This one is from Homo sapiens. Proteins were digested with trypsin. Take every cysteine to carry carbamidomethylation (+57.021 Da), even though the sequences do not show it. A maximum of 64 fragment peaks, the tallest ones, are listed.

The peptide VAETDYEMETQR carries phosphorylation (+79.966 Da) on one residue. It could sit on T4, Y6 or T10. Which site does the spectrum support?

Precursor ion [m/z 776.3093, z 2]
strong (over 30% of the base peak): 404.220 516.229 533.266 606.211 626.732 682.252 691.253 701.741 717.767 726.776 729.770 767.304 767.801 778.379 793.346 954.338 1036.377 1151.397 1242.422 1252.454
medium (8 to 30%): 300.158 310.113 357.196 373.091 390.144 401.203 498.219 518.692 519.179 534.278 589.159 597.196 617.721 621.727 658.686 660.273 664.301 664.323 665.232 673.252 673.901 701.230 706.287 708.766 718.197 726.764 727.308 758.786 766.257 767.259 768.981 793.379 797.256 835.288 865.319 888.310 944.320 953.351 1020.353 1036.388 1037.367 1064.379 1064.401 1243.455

A fit to b5 at 516.229, y7 at 1036.377 and y8 at 1151.397 is obtained with Y6 and not with T4. The signal assigned to y3 at 404.220, y4 at 533.266 and y6 at 793.346 is compatible with Y6 and not with T10. The site is Y6, that is, VAETDY[Phospho]EMETQR.

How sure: 99%
Fragment annotation: 300.158 b3; 401.203 b4; 404.220 y3; 498.219 b5-H2O; 516.229 b5; 518.692 y7(2+); 533.266 y4; 617.721 y9-H2O(2+); 626.732 y9(2+); 664.301 y5; 682.252 y10-H2O(2+); 691.253 y10(2+); 717.767 y11-H2O(2+); 726.776 y11(2+); 727.308 precursor-H3PO4(2+); 767.304 precursor-H2O(2+); 767.801 precursor-NH3(2+); 793.346 y6; 888.310 b7; 1036.377 y7; 1151.397 y8; 1252.454 y9